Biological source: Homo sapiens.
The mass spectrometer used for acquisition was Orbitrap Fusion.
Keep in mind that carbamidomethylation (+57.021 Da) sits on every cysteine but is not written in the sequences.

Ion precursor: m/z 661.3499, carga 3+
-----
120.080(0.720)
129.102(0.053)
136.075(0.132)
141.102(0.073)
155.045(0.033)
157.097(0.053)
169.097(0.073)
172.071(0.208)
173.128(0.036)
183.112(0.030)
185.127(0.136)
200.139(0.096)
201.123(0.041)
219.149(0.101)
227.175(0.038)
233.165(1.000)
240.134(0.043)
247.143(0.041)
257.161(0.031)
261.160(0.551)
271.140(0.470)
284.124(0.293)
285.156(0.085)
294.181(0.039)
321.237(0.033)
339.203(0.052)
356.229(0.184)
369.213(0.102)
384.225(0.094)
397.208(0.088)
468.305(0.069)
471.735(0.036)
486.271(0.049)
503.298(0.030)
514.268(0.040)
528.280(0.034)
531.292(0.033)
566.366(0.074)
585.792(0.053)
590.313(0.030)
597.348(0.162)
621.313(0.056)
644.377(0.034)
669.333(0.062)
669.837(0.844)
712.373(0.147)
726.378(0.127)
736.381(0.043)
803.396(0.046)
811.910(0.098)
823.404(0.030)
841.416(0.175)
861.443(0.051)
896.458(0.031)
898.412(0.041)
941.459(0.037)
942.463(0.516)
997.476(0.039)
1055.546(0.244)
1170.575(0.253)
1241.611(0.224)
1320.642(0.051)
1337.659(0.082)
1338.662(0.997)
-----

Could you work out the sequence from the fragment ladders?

Precursor m/z = 661.3499, charge = 3+, neutral mass = 1981.028 Da.

We read the y series from the C-terminus, starting from water plus a proton (19.018):
y1 185.127: +166.109 = R(+10.01)
y2 321.237: +136.110 = K(+8.01)
y3 468.305: +147.068 = F
y4 597.348: +129.043 = E
y5 712.373: +115.025 = D
y6 841.416: +129.043 = E
y7 942.463: +101.047 = T
y8 1055.546: +113.083 = L/I
y9 1170.575: +115.029 = D
y10 1241.611: +71.036 = A
y11 1338.662: +97.051 = P
Subtracting the last y ion from MH+: 643.37 = a gap of unknown composition

Start at 1.007 (a proton) and follow the b series from the N-terminus:
b2 261.160: +260.153 = a gap that may be F + L/I (this step gives no order)
b? 531.292: +270.132 = a gap that may be N + R (this step gives no order)
b? 644.377: +113.085 = L/I

From these steps alone: <260.153><270.132>LPADLTEDEFK(+8)R(+10). L is written for L/I.

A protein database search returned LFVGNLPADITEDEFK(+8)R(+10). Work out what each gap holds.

260.153: LF, 260.152 by calculation
270.132: VGN, 270.133 by calculation
The whole peptide comes to 1981.028 Da, against 1981.028 measured.

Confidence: 99%
Assigned peaks:
* 233.165 = a2
* 1338.662 = y11
* 669.837 = y11²⁺
* 120.080 = F immonium
* 261.160 = b2
* 942.463 = y7
* 271.140 = int(VGN)
* 284.124 = int(PAD)
* 1170.575 = y9
* 1055.546 = y8
* 1241.611 = y10
* 172.071 = int(GN)
* 841.416 = y6
* 597.348 = y4
* 712.373 = y5
* 185.127 = y1
* 726.378 = y12²⁺
* 219.149 = int(FV-CO)
* 811.910 = y14²⁺
* 384.225 = int(VGNL)
* 397.208 = int(LPAD)
* 285.156 = int(GNL)
* 169.097 = int(PA)
* 141.102 = int(PA-CO)
* 468.305 = y3
* 621.313 = y10²⁺
* 585.792 = y9²⁺
* 157.097 = int(VG)
* 129.102 = int(VG-CO)
* 861.443 = y15²⁺
* 1320.642 = y11-H2O
* 803.396 = y14-NH3²⁺
* 247.143 = int(FV)
* 514.268 = b5-NH3
* 471.735 = y7²⁺
* 644.377 = b6
* 528.280 = y8²⁺
* 321.237 = y2
* 531.292 = b5
* 823.404 = y6-H2O
* 503.298 = a5